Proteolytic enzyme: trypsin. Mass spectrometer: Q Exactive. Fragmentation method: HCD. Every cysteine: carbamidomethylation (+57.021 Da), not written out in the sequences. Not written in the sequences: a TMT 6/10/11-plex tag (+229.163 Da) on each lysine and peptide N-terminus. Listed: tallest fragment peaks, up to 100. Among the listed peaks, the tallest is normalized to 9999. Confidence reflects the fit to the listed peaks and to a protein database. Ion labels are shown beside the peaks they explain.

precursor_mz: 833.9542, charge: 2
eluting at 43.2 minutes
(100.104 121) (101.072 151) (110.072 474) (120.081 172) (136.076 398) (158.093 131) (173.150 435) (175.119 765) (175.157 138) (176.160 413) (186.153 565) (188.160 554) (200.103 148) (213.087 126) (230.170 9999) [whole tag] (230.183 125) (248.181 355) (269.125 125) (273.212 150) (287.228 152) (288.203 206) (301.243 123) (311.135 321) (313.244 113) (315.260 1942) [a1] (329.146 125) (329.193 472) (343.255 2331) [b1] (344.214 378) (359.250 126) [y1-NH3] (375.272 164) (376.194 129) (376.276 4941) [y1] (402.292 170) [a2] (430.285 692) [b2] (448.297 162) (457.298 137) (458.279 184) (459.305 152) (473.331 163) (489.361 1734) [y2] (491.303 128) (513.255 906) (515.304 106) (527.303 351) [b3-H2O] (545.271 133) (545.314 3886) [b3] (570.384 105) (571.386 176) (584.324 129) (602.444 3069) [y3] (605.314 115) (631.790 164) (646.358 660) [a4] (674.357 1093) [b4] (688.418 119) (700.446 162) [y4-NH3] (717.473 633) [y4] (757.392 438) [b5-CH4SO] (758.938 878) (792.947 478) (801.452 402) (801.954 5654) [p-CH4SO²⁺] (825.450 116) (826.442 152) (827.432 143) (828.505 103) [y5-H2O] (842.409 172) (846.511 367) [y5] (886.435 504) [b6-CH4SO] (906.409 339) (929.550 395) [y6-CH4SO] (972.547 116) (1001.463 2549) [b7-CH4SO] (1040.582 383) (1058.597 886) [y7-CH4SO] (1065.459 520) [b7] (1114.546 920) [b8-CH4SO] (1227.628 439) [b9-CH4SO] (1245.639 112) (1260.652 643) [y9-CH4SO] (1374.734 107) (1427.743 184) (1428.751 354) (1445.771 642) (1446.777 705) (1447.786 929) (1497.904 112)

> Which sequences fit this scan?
{"ISDEM(+15.99)EDIIK": 0.99}

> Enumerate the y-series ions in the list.
y1, y2, y3, y4 and y5.